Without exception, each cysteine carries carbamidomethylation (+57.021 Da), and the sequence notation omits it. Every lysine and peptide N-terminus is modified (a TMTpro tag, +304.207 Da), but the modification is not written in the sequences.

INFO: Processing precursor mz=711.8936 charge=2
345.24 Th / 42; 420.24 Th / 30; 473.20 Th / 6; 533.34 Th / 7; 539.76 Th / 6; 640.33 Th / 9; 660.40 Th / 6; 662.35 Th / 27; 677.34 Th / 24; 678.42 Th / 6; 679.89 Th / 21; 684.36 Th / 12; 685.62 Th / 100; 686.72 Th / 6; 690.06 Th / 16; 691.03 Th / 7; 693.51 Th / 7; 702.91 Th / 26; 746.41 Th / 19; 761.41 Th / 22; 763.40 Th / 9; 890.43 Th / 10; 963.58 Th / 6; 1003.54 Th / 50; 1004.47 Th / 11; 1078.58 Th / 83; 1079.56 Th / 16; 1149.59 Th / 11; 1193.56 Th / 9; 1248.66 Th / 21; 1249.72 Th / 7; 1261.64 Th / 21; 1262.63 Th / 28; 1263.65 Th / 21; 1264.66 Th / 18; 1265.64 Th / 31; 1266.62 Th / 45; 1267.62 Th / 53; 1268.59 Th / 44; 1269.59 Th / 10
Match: DIETSLDAVR - 0.99
Mods: only the fixed ones | Error: +2.8 ppm | Share of listed intensity explained: 44% | Measured neutral mass: 1421.773 Da | Order taken from the database: S5-L6
Interpreted peaks: 345.24: y3 +AVR | 660.40: y6 +SLD | 761.41: y7 +T | 890.43: y8 +E | 1003.54: y9 +I | 420.24: b1 +D | 533.34: b2 +I | 662.35: b3 +E | 763.40: b4 +T | 963.58: b6 +SL | 1078.58: b7 +D | 1149.59: b8 +A | 1248.66: b9 +V | 746.41: b4-NH3 | 702.91: prec-H2O²⁺ | 1004.47: y9 iso1 | 1079.56: b7 iso1 | 1249.72: b9 iso1

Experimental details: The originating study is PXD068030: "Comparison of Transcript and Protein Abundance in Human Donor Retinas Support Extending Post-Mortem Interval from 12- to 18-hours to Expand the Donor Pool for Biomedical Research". This one is from Homo sapiens. The protease used was trypsin. Fragmentation: CID; instrument: Orbitrap Eclipse. MS2 resolution: low (0.5 m/z tolerance).